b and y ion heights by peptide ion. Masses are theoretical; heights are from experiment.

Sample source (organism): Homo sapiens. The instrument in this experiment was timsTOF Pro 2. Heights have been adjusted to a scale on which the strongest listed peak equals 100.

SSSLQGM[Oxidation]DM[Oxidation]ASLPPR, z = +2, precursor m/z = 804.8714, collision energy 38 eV
369.224: 100.00 (y3)
375.187: 70.56 (b4)
482.309: 62.60 (y4)
707.303: 56.54 (b7)
969.365: 52.78 (b9)
503.246: 48.61 (b5)
569.341: 46.26 (y5)
1040.402: 45.80 (b10)
560.267: 37.38 (b6)
1106.497: 34.11 (y10)
787.413: 30.37 (y7)
902.440: 29.91 (y8)
1240.518: 5.14 (b12)

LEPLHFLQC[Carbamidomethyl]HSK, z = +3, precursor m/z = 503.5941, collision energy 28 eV
528.756: 100.00 (y8^2)
633.824: 78.61 (y10^2)
698.346: 67.33 (y11^2)
585.298: 43.77 (y9^2)
371.204: 39.70 (y3)
919.445: 32.89 (y7)
569.789: 32.50 (b9^2)
531.234: 29.96 (y4)
659.293: 29.37 (y5)
243.134: 28.98 (b2)
772.377: 22.96 (y6)
1056.504: 20.62 (y8)
590.330: 15.56 (b5)

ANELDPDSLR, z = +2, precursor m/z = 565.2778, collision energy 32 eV
543.241: 100.00 (b5)
587.315: 85.94 (y5)
702.342: 75.39 (y6)
375.235: 65.33 (y3)
315.130: 53.76 (b3)
755.321: 49.24 (b7)
640.294: 44.73 (b6)
944.468: 43.21 (y8)
815.426: 37.18 (y7)
428.214: 21.11 (b4)

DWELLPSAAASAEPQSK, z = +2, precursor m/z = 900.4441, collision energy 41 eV
544.240: 100.00 (b4)
459.256: 56.64 (y4)
431.156: 55.08 (b3)
657.324: 49.29 (b5)
588.299: 30.88 (y5)
302.114: 25.73 (b2)
1143.564: 25.12 (y12)
983.483: 18.73 (b9)
1256.648: 16.54 (y13)
659.336: 15.76 (y6)
1046.511: 15.28 (y11)
754.377: 13.88 (b6)
912.446: 13.88 (b8)
817.405: 13.57 (y8)
1341.632: 13.11 (b13)
888.442: 9.99 (y9)
746.368: 8.11 (y7)
1212.589: 4.21 (b12)

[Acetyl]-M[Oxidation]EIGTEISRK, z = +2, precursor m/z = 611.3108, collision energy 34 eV
503.330: 100.00 (y4)
790.442: 79.83 (y7)
903.526: 78.96 (y8)
1032.568: 65.67 (y9)
319.096: 61.38 (b2)
719.292: 34.33 (b6)
432.180: 30.91 (b3)
632.373: 25.76 (y5)
733.420: 19.31 (y6)

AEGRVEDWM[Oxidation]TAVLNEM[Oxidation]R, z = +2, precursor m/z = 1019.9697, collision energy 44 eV
565.240: 100.00 (y4)
322.154: 92.92 (y2)
777.392: 70.31 (y6)
949.477: 63.23 (y8)
678.324: 56.15 (y5)
1361.615: 48.39 (b12)

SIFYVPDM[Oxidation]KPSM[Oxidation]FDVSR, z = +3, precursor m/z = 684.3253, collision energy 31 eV
721.326: 100.00 (y12^2)
610.324: 53.96 (b5)
852.392: 53.96 (y14^2)
623.315: 51.22 (y5)
925.926: 50.24 (y15^2)
954.435: 47.78 (y8)
770.860: 46.56 (y13^2)
615.286: 39.65 (y10^2)
511.255: 35.72 (b4)
672.800: 31.76 (y11^2)
895.412: 30.05 (b15^2)
1194.586: 24.39 (b10)
348.192: 23.40 (b3)
770.350: 18.97 (y6)
1082.530: 9.11 (y9)

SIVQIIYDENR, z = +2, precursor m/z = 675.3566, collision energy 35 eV
809.379: 100.00 (y6)
922.463: 84.86 (y7)
696.295: 84.62 (y5)
1149.590: 62.30 (y9)
541.334: 48.71 (b5)
300.192: 48.46 (b3)
1050.521: 45.39 (y8)
289.162: 34.11 (y2)
533.231: 32.06 (y4)
654.419: 21.79 (b6)
428.250: 11.54 (b4)
418.204: 2.82 (y3)

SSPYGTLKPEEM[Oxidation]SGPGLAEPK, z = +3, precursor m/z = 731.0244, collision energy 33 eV
272.124: 100.00 (b3)
668.808: 79.74 (b12^2)
960.475: 79.25 (y18^2)
444.245: 78.32 (y4)
566.271: 73.73 (y11^2)
743.366: 64.06 (y14^2)
799.908: 64.06 (y15^2)
768.425: 59.91 (y8)
878.943: 55.32 (y17^2)
711.404: 53.91 (y7)
855.457: 53.47 (y9)
593.257: 46.53 (b6)
435.187: 44.24 (b4)
1009.001: 31.79 (y19^2)
1002.492: 29.96 (y10)
492.209: 26.27 (b5)
706.341: 10.14 (b7)
1357.630: 4.61 (y13)

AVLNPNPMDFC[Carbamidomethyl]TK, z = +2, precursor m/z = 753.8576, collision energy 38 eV
248.160: 100.00 (y2)
398.240: 86.47 (b4)
898.380: 76.03 (y7)
1223.518: 74.46 (y10)
670.286: 66.65 (y5)
1109.475: 64.06 (y9)
952.456: 59.38 (b9)
284.197: 58.35 (b3)
609.336: 47.92 (b6)
408.191: 28.12 (y3)
555.260: 20.31 (y4)
1012.423: 14.59 (y8)

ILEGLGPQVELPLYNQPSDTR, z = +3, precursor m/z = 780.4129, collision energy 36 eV
575.278: 100.00 (y5)
490.725: 82.18 (y8^2)
652.336: 81.01 (y11^2)
595.794: 69.38 (y10^2)
703.337: 63.57 (y6)
980.443: 63.57 (y8)
276.167: 57.76 (y2)
526.324: 46.12 (b5)
907.525: 40.70 (b9)
680.398: 36.43 (b7)
817.380: 34.11 (y7)
1036.567: 28.69 (b10)
1190.580: 27.51 (y10)
1149.651: 25.98 (b11)
1359.788: 24.41 (b13)
583.345: 22.86 (b6)
992.510: 17.05 (y18^2)
1432.707: 15.50 (y12)
808.456: 15.11 (b8)
1093.527: 12.40 (y9)

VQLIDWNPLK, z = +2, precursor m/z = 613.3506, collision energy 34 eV
228.134: 100.00 (b2)
772.399: 66.06 (y6)
998.567: 58.94 (y8)
357.250: 50.00 (y3)
657.372: 47.78 (y5)
885.483: 45.53 (y7)
869.452: 42.85 (b7)

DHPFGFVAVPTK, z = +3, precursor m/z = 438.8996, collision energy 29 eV
345.213: 100.00 (y3)
253.093: 99.07 (b2)
701.304: 94.68 (b6)
515.319: 79.98 (y5)
554.236: 75.93 (b5)
381.231: 67.19 (y7^2)
436.208: 64.70 (b8^2)
497.214: 61.57 (b4)
351.156: 52.20 (b6^2)
248.160: 47.80 (y2)
350.146: 45.00 (b3)
614.387: 42.19 (y6)
444.282: 30.93 (y4)
800.373: 28.44 (b7)
871.410: 23.44 (b8)
818.477: 20.63 (y8)

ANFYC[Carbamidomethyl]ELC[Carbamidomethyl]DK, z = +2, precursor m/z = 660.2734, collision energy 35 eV
824.328: 100.00 (y6)
535.254: 62.16 (y4)
422.170: 43.97 (y3)
333.156: 43.80 (b3)
664.297: 39.77 (y5)
656.250: 36.87 (b5)
987.391: 25.12 (y7)
262.140: 19.17 (y2)
1058.407: 17.55 (b8)
898.376: 14.82 (b7)
496.219: 10.79 (b4)
1134.459: 5.31 (y8)